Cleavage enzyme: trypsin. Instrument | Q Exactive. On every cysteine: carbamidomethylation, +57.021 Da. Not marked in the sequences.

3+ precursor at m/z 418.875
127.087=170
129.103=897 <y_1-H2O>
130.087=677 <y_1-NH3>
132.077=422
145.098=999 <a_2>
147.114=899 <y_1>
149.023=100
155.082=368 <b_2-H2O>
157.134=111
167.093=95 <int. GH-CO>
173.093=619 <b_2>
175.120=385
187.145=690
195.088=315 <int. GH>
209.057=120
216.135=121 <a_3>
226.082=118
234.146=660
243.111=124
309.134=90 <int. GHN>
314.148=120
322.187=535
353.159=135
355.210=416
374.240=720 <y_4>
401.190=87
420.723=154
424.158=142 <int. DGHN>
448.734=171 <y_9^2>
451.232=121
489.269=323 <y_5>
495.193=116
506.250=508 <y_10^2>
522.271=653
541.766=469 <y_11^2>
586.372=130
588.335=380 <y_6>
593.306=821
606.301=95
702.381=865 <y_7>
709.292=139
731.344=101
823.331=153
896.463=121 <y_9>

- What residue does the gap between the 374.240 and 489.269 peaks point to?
  Measured gap 115.029 versus residue mass 115.027: a match to aspartate (D).

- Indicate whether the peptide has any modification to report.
  No, none.

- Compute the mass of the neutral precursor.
  1253.603 Da, i.e. (m/z − 1.00728) × 3.

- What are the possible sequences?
  1. ATADGHNVDGGLK	0.99

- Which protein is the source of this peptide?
  Glycerol kinase (GLPK, Q9M8L4), residues 69 to 81; number of other genes with the same peptide: 2.